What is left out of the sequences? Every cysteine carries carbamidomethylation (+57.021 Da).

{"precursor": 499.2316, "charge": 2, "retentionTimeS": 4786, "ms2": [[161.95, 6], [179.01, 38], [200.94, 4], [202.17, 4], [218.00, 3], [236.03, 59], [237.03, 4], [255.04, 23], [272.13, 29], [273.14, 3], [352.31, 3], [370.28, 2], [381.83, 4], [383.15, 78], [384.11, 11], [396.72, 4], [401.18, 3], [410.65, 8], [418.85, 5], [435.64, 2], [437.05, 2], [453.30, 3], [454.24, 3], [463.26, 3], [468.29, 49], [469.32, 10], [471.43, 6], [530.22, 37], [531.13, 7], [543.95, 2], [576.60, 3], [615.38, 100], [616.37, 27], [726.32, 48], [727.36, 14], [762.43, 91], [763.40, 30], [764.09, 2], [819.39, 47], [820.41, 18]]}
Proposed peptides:
* DRPVFFGC 99%
Modified residues: only the fixed ones | Mass error: -0.1 ppm | Share of listed intensity explained: 90% | Bonds covered: 5 of 7 | Protein's organism: Schizosaccharomyces pombe | Neutral mass: 996.449 Da | Order not fixed by the main ion series: D1-R2, P3-V4
Fragment matches: {"y1": 179.01, "y2": 236.03, "y3": 383.15, "y4": 530.22, "y6": 726.32, "b2": 272.13, "b4": 468.29, "b5": 615.38, "b6": 762.43, "b7": 819.39, "y2-H2O": 218.00, "b2-NH3": 255.04, "y3 isotope": 384.11, "b4 isotope": 469.32, "y4 isotope": 531.13, "b5 isotope": 616.37, "y6 isotope": 727.36, "b6 isotope": 763.40, "b7 isotope": 820.41}

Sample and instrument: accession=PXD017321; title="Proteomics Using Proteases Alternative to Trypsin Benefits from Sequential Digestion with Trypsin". Sample from Schizosaccharomyces pombe OY26. Instrument: LTQ Orbitrap Elite (fragmentation by CID). Fragment masses are of low resolution, good to about 0.5 m/z.